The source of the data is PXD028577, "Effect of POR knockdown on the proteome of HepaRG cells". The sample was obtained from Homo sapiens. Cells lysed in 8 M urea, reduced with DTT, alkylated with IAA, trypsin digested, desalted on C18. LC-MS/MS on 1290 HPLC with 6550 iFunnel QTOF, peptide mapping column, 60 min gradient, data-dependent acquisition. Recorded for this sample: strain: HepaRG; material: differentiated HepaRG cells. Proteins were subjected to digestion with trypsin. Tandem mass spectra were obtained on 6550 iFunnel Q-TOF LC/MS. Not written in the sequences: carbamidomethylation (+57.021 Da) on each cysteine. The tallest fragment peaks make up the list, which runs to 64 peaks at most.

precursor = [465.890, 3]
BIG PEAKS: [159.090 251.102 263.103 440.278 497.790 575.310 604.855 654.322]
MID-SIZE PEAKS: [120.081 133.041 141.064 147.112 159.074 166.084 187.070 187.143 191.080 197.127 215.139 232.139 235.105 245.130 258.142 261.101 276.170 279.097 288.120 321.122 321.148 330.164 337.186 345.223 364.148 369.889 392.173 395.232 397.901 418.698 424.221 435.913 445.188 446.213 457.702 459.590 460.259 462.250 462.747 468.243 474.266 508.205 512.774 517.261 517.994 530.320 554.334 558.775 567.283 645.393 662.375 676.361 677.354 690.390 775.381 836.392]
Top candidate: DFTPVCTTELGR
Certainty: 99%
PTMs: only the fixed ones | Calculated monoisotopic mass: 1394.6500 Da | Explained intensity: 24% | Bonds covered: 8 of 11 | Species: Homo sapiens | Order not shown by the fragments: D1-F2, P4-V5, G11-R12
Peak identities:
mz,ion
232.139,y2 +GR
345.223,y3 +L
474.266,y4 +E
575.310,y5 +T
676.361,y6 +T
836.392,y7 +C
418.698,y7++
567.283,y10++ +TPV
263.103,b2 +DF
364.148,b3 +T
558.775,y10-NH3++
235.105,a2
120.081,immonium F
133.041,immonium C(cam)